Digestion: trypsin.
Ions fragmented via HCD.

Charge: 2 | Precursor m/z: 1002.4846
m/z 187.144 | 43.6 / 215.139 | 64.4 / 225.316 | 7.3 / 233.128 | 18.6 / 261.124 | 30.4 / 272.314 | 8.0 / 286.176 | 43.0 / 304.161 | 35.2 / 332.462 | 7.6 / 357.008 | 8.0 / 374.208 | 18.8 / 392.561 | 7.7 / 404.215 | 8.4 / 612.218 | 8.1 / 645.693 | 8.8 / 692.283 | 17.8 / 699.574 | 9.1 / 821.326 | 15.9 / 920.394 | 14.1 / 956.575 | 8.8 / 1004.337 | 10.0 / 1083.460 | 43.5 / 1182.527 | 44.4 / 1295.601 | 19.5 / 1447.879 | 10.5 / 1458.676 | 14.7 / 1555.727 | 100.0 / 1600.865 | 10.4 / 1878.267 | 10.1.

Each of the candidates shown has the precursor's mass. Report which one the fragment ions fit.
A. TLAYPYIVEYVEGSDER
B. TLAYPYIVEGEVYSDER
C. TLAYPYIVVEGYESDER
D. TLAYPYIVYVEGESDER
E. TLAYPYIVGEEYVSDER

The answer is TLAYPYIVYVEGESDER, option D. Count the b and y ions that match: 9 for A, 8 for B, 8 for C, 11 for D and 8 for E.

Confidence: 0.99
Ion assignments: 304.161 -> y2 +ER, 692.283 -> y6, 821.326 -> y7 +E, 920.394 -> y8 +V, 1083.460 -> y9 +Y, 1182.527 -> y10 +V, 1295.601 -> y11 +I, 1458.676 -> y12 +Y, 1555.727 -> y13 +P, 215.139 -> b2 +TL, 286.176 -> b3 +A, 187.144 -> a2, 233.128 -> int YP-CO, 261.124 -> int YP, 374.208 -> int PYI